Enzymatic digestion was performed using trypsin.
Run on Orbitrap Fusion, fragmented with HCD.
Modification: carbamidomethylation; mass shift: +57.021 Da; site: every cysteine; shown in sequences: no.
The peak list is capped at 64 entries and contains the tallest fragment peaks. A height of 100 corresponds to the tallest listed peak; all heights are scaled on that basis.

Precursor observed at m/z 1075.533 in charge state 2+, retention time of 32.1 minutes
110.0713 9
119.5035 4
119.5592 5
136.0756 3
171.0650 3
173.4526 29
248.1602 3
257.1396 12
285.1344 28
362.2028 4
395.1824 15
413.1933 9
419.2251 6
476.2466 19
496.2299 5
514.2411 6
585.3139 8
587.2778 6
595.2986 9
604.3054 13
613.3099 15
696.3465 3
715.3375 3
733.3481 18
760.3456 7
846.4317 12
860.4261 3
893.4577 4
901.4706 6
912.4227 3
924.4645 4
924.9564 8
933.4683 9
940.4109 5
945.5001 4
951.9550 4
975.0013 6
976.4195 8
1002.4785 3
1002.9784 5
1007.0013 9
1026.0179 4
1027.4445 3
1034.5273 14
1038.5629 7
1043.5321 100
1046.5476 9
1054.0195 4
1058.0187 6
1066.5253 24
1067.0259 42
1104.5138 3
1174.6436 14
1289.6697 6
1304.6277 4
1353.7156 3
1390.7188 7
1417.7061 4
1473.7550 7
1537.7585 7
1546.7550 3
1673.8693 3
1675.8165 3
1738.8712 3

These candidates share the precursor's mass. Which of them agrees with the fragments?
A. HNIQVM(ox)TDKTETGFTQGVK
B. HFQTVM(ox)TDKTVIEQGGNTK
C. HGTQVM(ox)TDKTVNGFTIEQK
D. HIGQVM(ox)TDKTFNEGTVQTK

B, i.e. HFQTVM(ox)TDKTVIEQGGNTK.

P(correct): 99%
Identified fragments: y2+ (248.16) | y3+ (362.20) | y4+ (419.23) | y5+ (476.25) | y6+ (604.31) | y7+ (733.35) | y8+ (846.43) | y9+ (945.50) | y10+ (1046.55) | y11+ (1174.64) | y12+ (1289.67) | y13+ (1390.72) | y14+ (1537.76) | y17++ (933.47) | y18++ (1007.00) | b2+ (285.13) | b3+ (413.19) | b4+ (514.24) | b5+ (613.31) | b6+ (760.35) | b8+ (976.42) | b9+ (1104.51) | b11+ (1304.63) | b12+ (1417.71) | b13+ (1546.76) | b17++ (951.96) | b18++ (1002.48) | y6-NH3+ (587.28) | y7-H2O+ (715.34) | y14-CH4SO+ (1473.76) | y16-CH4SO+ (1673.87) | y16-H2O++ (860.43) | y17-CH4SO++ (901.47) | y17-H2O++ (924.46) | y17-NH3++ (924.96) | y18-CH4SO++ (975.00) | b3-H2O+ (395.18) | b4-H2O+ (496.23) | b5-H2O+ (595.30) | b6-CH4SO+ (696.35) | b8-CH4SO+ (912.42) | b12-CH4SO+ (1353.72) | a2+ (257.14) | a5+ (585.31) | parent-CH4SO++ (1043.53) | parent-H2O++ (1066.53) | parent-NH3++ (1067.03) | immonium H (110.07) | b18++ isotope (1002.98)